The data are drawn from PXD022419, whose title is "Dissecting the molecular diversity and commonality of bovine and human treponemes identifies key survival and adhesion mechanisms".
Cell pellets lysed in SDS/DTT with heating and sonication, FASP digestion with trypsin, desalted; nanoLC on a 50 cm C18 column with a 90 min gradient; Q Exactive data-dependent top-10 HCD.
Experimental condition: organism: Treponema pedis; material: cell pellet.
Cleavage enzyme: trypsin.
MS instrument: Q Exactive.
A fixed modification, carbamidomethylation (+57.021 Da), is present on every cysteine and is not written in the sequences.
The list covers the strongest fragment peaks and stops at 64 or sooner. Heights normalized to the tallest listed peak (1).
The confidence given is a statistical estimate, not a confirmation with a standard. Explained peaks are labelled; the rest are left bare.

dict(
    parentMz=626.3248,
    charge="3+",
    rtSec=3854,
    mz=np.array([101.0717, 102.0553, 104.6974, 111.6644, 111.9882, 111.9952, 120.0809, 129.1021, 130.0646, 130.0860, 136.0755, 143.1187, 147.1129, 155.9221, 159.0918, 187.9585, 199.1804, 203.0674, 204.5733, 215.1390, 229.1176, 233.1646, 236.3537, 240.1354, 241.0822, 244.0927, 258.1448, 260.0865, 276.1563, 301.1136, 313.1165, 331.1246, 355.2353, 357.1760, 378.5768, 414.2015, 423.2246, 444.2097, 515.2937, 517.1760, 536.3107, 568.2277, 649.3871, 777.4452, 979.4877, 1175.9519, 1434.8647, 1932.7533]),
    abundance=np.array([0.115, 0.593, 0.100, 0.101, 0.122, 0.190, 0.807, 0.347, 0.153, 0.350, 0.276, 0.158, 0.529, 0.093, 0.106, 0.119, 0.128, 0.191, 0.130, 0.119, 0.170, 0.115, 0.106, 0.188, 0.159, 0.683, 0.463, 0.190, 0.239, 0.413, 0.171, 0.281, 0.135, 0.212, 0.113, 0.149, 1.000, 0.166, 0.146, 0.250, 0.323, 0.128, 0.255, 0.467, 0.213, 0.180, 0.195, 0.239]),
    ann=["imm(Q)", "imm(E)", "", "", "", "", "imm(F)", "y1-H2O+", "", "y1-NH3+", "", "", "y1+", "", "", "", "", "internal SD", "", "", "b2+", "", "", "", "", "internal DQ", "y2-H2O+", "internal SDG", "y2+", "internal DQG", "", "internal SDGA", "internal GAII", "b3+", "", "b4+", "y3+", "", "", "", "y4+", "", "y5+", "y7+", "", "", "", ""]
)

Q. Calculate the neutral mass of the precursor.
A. 1875.953 Da = 3 × (m/z − 1.00728).

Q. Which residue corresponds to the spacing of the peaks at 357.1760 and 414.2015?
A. They sit 57.0255 apart, and that matches glycine (G) (residue mass 57.0215).

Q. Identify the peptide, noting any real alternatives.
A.
* IDQGLEELSDGAIIFEK: confident, 99%

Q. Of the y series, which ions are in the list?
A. y1, y2, y3, y4, y5 and y7.

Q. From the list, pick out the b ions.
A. b2, b3 and b4.